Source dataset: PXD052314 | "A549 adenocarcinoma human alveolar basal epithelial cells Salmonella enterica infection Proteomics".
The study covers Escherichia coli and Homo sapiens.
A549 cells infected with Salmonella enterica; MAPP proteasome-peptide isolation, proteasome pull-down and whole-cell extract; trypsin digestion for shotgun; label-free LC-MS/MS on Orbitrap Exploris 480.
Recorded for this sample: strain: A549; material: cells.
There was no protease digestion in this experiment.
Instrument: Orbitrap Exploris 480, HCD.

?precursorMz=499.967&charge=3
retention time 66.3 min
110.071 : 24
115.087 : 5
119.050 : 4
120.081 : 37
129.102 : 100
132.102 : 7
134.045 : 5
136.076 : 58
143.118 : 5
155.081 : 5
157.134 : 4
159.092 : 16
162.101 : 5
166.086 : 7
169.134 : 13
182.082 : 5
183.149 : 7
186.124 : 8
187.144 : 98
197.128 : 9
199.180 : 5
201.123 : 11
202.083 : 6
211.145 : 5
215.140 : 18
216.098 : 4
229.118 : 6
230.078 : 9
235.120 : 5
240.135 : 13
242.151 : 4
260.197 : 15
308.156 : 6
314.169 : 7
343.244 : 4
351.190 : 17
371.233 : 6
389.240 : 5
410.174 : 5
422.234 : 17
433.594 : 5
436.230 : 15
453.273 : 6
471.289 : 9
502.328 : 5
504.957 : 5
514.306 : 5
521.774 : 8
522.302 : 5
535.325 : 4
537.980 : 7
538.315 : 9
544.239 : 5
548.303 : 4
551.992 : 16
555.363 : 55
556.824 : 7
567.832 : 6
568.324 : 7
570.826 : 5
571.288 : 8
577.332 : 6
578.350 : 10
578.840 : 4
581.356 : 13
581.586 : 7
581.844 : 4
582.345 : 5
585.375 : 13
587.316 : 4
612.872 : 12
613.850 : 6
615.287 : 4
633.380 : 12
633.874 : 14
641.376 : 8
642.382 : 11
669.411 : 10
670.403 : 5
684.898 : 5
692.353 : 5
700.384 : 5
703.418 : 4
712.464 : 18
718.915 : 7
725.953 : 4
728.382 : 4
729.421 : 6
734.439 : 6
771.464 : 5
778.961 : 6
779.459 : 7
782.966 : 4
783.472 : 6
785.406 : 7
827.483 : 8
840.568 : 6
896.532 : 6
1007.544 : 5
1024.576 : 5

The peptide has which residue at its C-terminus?
Leucine or isoleucine (L/I)

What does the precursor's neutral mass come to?
The neutral mass is 1496.879 Da, from (m/z − 1.00728) × 3.

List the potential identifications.
TLQSEVKPILEKL
Probability: 99%
Also possible: none

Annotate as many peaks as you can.
132.10 [y1], 187.14 [a2], 197.13 [b2-H2O], 215.14 [b2], 260.20 [y2], 371.23 [y3-H2O], 389.24 [y3], 453.27 [internal PILE], 502.33 [y4], 578.35 [y10 2+], 633.38 [y11-H2O 2+], 633.87 [y11-NH3 2+], 642.38 [y11 2+], 712.46 [y6]

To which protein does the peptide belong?
Serine/threonine-protein phosphatase 2A 65 kDa regulatory subunit A alpha isoform (PPP2R1A, P30153, Homo sapiens), residues 555 to 567.

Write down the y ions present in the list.
y1, y2, y3, y4, y6, y10 and y11.